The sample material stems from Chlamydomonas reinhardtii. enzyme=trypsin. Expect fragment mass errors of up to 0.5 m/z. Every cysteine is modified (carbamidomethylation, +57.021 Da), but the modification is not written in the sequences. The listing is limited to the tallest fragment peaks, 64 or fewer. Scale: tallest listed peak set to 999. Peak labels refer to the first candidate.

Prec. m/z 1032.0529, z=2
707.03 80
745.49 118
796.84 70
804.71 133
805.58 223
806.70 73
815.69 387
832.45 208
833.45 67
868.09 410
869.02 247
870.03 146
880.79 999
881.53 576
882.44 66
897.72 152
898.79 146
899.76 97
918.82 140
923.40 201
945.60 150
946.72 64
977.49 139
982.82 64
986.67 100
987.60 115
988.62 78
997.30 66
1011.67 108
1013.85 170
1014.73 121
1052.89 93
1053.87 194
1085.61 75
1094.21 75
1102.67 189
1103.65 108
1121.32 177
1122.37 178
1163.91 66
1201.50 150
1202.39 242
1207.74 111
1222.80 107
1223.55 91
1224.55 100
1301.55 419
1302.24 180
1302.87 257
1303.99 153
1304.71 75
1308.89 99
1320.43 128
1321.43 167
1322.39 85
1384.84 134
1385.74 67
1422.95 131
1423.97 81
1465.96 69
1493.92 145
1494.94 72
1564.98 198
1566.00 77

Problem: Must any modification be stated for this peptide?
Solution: Nope.

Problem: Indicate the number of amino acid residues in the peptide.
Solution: The peptide is 20 residues long.

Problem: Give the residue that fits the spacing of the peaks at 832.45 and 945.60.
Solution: The residue mass of leucine or isoleucine (L/I) is 113.08, which matches the gap of 113.15.

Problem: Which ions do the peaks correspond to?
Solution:
832.45 y8
1564.98 y15
945.60 y9
1493.92 y14
918.82 y18 2+
1422.95 y13
745.49 y7
1207.74 y11
1308.89 y12
1423.97 y13 isotope
1566.00 y15 isotope
1494.94 y14 isotope
833.45 y8 isotope
982.82 y19 2+
946.72 y9 isotope

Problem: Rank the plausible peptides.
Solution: VQASIAANTYVISGPSTQKK
Confidence: 0.99